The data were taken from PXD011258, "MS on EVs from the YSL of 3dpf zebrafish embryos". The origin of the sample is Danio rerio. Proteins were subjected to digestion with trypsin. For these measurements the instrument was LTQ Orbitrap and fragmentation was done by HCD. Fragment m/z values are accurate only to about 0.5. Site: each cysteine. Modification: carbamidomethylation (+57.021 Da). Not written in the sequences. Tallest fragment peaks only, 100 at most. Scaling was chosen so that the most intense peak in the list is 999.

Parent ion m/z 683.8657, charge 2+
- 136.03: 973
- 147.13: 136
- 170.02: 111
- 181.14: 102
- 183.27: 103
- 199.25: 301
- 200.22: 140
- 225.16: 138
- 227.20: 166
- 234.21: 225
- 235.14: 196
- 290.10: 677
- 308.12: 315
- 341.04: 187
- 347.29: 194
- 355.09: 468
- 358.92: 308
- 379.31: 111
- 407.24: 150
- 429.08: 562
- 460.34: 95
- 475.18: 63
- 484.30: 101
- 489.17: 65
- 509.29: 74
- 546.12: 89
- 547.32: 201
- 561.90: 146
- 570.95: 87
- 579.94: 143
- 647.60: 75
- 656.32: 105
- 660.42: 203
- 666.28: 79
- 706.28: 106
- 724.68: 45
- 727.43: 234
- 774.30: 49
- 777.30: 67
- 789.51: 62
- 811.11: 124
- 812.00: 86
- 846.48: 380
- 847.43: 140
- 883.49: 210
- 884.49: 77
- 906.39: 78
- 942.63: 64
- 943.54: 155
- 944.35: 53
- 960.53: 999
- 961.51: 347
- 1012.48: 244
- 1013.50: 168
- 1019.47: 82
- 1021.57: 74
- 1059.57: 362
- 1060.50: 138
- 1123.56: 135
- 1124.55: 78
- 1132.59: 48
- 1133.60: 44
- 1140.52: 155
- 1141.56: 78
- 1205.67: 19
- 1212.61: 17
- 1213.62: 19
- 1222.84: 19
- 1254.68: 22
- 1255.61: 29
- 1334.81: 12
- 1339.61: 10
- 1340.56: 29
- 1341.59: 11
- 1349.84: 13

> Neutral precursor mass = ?
From (m/z − 1.00728) × 2 we get 1365.717 Da.

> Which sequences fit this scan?
GSYVNGELSLLSK
Estimated confidence: 99%

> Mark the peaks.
{"Imm-Y": 136.03, "y1": 147.13, "y2": 234.21, "b3-H2O": 290.10, "b3": 308.12, "y3": 347.29, "b4": 407.24, "y4": 460.34, "y5": 547.32, "y6": 660.42, "y7": 789.51, "y8": 846.48, "y8 isotope": 847.43, "y9-H2O": 942.63, "y9-NH3": 943.54, "y9-NH3 isotope": 944.35, "y9": 960.53, "y9 isotope": 961.51, "y10": 1059.57, "y10 isotope": 1060.50, "b11": 1133.60, "y11-NH3": 1205.67}